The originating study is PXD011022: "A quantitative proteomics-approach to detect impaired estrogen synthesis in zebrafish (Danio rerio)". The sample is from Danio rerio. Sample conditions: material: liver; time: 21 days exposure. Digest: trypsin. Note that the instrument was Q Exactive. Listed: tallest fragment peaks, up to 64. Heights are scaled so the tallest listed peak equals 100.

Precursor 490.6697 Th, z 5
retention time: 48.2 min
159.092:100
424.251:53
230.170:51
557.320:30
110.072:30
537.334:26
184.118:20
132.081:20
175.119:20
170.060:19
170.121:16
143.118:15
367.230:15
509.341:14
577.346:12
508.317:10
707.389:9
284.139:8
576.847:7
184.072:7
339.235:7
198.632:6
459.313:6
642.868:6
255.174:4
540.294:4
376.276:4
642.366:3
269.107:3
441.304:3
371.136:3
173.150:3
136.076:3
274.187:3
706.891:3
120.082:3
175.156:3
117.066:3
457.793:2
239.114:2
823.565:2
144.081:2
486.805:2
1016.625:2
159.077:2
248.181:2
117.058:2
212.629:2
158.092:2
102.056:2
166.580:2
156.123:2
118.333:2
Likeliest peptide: [TMT6plex]-HGLWGSGLEMHTK[TMT6plex]PWVR
Probability correct: 99%
Calculated mass: 2448.3254 Da; Precursor mass error: -5.4 ppm; Bond coverage: 11 of 16; Protein's organism: Danio rerio; Measured neutral mass: 2448.312 Da; Order taken from the database: W4-L8, P14-W15
Peak identities:
159.092:100 immonium W
424.251:53 b2
230.170:51 cleaved tag
557.320:30 y4
110.072:30 immonium H
537.334:26 b3
184.118:20 b1^2+
132.081:20 ?
175.119:20 y1
170.060:19 ?
170.121:16 ?
143.118:15 ?
367.230:15 b1
509.341:14 a3
577.346:12 ?
508.317:10 y6^2+
707.389:9 ?
284.139:8 int(PW)
576.847:7 y7^2+
184.072:7 ?
339.235:7 a1
198.632:6 ?
459.313:6 int(TK[TMT6plex])
642.868:6 ?
255.174:4 ?
540.294:4 y4-17
376.276:4 ?
642.366:3 y8^2+
269.107:3 int(MH)
441.304:3 int(TK[TMT6plex]-18)
371.136:3 ?
173.150:3 ?
136.076:3 ?
274.187:3 y2
706.891:3 y9^2+
120.082:3 ?
175.156:3 ?
117.066:3 ?
457.793:2 y5^2+
239.114:2 int(HT)
823.565:2 ?
144.081:2 ?
486.805:2 ?
1016.625:2 ?
159.077:2 ?
248.181:2 ?
117.058:2 ?
212.629:2 b2^2+
158.092:2 y1-17
102.056:2 immonium E
166.580:2 ?
156.123:2 ?
118.333:2 ?